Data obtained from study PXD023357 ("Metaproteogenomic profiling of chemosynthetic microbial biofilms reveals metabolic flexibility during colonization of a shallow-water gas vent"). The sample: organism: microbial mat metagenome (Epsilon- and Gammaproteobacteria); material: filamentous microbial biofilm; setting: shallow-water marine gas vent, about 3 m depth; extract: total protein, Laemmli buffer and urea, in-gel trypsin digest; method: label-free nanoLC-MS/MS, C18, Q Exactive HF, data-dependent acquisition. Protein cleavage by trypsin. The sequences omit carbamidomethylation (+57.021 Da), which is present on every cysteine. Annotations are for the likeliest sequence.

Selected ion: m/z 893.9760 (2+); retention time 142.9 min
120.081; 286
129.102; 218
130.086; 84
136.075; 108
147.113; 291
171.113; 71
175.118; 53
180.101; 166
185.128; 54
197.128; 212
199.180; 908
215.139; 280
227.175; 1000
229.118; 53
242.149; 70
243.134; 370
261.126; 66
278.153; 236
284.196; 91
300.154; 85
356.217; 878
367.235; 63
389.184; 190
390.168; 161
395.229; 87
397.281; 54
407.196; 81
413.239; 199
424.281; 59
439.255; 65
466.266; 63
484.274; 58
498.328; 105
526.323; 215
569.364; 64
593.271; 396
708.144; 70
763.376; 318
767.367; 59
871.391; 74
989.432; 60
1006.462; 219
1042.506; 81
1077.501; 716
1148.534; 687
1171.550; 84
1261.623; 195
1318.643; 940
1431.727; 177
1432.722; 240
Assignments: 147.113 is y(1); 278.153 is y(2); 407.196 is y(3); 593.271 is y(4); 763.376 is y(6); 1006.462 is y(8); 1077.501 is y(9); 1148.534 is y(10); 1261.623 is y(11); 1318.643 is y(12); 1431.727 is y(13); 227.175 is b(2); 356.217 is b(3); 526.323 is b(5); 129.102 is y(1)-H2O; 130.086 is y(1)-NH3; 261.126 is y(2)-NH3; 389.184 is y(3)-H2O; 390.168 is y(3)-NH3; 989.432 is y(8)-NH3; 199.180 is a(2); 498.328 is a(5); 171.113 is internal IG; 185.128 is internal LA; 215.139 is internal LE-CO; 242.149 is internal GLA; 243.134 is internal LE; 284.196 is internal IGL; 300.154 is internal EIG; 413.239 is internal LEIG; 1432.722 is y(13) isotope
What it could be:
1. ILEIGLAANEGLWEMK (99%)
Error: +2.2 ppm; Measured neutral mass: 1785.937 Da; Cleavage: one end was not made by the enzyme; Residues whose order the peaks leave open: N9-E10, G11-L12